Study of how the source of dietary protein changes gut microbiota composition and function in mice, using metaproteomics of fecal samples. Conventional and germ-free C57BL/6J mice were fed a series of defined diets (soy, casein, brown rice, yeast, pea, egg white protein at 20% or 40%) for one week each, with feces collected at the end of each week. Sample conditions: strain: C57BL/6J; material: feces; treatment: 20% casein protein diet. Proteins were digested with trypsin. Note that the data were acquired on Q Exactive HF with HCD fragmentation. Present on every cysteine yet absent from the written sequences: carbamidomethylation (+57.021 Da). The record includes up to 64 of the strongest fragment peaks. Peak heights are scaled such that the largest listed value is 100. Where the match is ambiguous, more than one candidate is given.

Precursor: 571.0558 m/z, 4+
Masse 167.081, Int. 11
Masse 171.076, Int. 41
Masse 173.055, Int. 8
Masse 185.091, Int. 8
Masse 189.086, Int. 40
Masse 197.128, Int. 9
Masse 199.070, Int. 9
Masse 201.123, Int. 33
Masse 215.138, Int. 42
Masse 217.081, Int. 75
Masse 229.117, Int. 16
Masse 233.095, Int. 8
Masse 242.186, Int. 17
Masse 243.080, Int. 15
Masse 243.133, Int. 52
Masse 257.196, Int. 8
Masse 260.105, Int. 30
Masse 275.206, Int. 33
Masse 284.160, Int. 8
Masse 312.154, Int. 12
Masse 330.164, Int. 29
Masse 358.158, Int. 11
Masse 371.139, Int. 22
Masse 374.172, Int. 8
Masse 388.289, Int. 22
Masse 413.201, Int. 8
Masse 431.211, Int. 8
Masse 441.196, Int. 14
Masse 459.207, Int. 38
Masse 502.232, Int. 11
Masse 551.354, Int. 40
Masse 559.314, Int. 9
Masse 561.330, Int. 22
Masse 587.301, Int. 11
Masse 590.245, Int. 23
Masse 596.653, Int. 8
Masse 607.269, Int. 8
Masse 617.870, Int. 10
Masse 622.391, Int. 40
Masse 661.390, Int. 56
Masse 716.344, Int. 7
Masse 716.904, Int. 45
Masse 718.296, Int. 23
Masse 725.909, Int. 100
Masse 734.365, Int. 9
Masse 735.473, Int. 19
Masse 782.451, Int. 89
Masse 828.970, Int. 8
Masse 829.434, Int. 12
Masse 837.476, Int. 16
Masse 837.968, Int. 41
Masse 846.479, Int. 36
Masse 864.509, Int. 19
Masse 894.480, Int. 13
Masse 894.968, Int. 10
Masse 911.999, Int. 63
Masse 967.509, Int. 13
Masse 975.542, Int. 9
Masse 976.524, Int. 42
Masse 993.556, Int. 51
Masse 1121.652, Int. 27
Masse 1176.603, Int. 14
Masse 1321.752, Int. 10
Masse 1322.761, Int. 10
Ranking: {"TDLEMQIESLKEELAYLKK": "secure"}
PTMs: none
Elemental formula: C101H169N23O34S
Mass error: +0.8 ppm
Share of listed intensity explained: 81%
Cleavages seen: 16 of 18
Protein match: Keratin, type I cytoskeletal 19 (Krt19, P19001)
Position in protein: 201-219
Precursor neutral mass: 2280.194 Da
Order taken from the database: T1-D2
Fragment matches: 189.086 = a2, 199.070 = b2-H2O, 201.123 = int(SL), 215.138 = int(LE-CO), 217.081 = b2, 229.117 = int(DL), 242.186 = int(LK), 243.133 = int(LE), 257.196 = y2-H2O, 260.105 = int(MQ), 275.206 = y2, 312.154 = b3-H2O, 330.164 = b3, 358.158 = int(DLE), 374.172 = int(LEM), 388.289 = y3, 431.211 = a4, 441.196 = b4-H2O, 459.207 = b4, 502.232 = int(LEMQ), 551.354 = y4, 561.330 = y9²⁺, 590.245 = b5, 617.870 = y10²⁺, 622.391 = y5, 661.390 = y11²⁺, 716.904 = y12-H2O²⁺, 725.909 = y12²⁺, 735.473 = y6, 782.451 = y13²⁺, 837.476 = y14-H2O²⁺, 837.968 = y14-NH3²⁺, 846.479 = y14²⁺, 864.509 = y7, 911.999 = y15²⁺, 967.509 = y16-H2O²⁺, 975.542 = y8-H2O, 976.524 = y16²⁺, 993.556 = y8, 1121.652 = y9